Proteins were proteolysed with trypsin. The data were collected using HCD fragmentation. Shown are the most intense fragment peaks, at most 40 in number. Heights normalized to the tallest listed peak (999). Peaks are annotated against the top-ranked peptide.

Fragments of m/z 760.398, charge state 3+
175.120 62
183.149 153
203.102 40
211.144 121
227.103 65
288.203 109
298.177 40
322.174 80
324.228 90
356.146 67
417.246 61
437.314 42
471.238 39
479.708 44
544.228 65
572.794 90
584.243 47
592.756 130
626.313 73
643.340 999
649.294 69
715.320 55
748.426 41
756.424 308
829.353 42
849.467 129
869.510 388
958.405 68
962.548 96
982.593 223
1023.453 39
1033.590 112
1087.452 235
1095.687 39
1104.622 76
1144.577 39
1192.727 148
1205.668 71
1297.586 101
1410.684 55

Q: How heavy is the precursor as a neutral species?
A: Subtract 1.00728 from the m/z and multiply the result by 3: 2278.172 Da.

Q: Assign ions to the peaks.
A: 175.12 [y1], 288.20 [y2], 417.25 [y3], 643.34 [y5], 322.17 [y5(2+)], 756.42 [y6], 869.51 [y7], 982.59 [y8], 1095.69 [y9], 1192.73 [y10], 471.24 [b4], 715.32 [b6], 958.41 [b8], 479.71 [b8(2+)], 1087.45 [b9], 544.23 [b9(2+)], 592.76 [b10(2+)], 1297.59 [b11], 649.29 [b11(2+)], 1410.68 [b12], 626.31 [y5-17], 1023.45 [b9-64], 584.24 [b10-17(2+)], 183.15 [internal-PL-28], 211.14 [internal-PL], 227.10 [internal-EP], 324.23 [internal-PLL], 356.15 [internal-EEP], 437.31 [internal-PLLL]

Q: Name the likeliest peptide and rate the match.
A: VFHSPM[Oxidation]NEEPLLLIPEELR
Estimated confidence: 99%

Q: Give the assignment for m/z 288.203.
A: The peak at m/z 288.203 comes from y2, that is, the last 2 residues (LR), charge 1+.

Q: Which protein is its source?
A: Serine protein kinase (B9G79_17180, A0A1Z3NCL3, Bdellovibrio bacteriovorus), residues 168 to 186.

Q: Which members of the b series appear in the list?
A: b4, b6, b8, b9, b10, b11 and b12.

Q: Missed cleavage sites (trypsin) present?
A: No.